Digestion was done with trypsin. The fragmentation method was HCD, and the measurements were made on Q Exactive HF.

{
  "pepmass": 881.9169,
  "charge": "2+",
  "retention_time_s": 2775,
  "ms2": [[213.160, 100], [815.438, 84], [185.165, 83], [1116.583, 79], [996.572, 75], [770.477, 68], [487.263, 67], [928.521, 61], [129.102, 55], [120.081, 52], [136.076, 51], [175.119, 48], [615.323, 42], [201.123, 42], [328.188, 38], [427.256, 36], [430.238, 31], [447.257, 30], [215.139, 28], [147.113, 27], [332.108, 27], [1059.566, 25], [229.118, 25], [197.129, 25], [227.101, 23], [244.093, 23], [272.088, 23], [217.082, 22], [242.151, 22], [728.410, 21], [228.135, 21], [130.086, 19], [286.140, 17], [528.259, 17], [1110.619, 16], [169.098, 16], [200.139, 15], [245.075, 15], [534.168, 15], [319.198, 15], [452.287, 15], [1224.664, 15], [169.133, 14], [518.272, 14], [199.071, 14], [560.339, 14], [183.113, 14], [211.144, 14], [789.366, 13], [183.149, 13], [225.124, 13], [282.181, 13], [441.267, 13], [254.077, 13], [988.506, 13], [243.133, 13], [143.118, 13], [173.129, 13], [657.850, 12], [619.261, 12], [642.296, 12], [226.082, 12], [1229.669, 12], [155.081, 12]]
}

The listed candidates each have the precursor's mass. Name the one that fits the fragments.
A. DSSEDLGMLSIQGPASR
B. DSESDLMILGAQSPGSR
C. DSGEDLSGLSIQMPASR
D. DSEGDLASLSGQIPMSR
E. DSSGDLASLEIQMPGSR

Answer A: DSSEDLGMLSIQGPASR. b and y ions with a match: 11 for A, 5 for B, 3 for C, 3 for D and 1 for E.

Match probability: 0.99
Ion assignments: 815.44 [y8], 1116.58 [y11], 487.26 [y5], 928.52 [y9], 175.12 [y1], 615.32 [y6], 430.24 [y4], 332.11 [int. SED], 1059.57 [y10], 272.09 [b3-H2O], 728.41 [y7], 286.14 [int. DLG], 534.17 [b5], 1229.67 [y12]